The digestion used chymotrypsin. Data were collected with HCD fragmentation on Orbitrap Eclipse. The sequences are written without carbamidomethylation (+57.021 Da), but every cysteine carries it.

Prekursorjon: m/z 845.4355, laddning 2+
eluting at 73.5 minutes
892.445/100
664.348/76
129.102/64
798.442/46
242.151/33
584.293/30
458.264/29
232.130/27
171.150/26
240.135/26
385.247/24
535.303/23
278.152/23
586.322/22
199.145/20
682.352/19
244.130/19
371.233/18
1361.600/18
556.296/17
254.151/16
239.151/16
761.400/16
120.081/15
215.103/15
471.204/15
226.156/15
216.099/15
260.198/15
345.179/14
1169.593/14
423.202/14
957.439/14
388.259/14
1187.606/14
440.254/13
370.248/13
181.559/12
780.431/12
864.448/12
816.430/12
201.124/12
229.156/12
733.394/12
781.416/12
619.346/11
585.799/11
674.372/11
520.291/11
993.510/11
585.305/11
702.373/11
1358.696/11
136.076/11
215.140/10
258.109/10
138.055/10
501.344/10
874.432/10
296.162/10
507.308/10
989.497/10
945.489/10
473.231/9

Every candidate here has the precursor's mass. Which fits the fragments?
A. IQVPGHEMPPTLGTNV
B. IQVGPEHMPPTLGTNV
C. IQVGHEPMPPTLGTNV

IQVGHEPMPPTLGTNV, option C. Series b and y, matched ions: 7 for A, 7 for B and 9 for C.

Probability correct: 0.99
Peak assignments: y2 = 232.130; y8 = 798.442; b2 = 242.151; b5 = 535.303; b6 = 664.348; b7 = 761.400; b8 = 892.445; b9 = 989.497; b11 = 1187.606; y2-NH3 = 215.103; y6-H2O = 586.322; y8-H2O = 780.431; y8-NH3 = 781.416; b8-H2O = 874.432; b11-H2O = 1169.593; b11-H2O++ = 585.305; a5 = 507.308; a8 = 864.448; PPT-H2O internal = 278.152; PPT internal = 296.162; VGHE internal = 423.202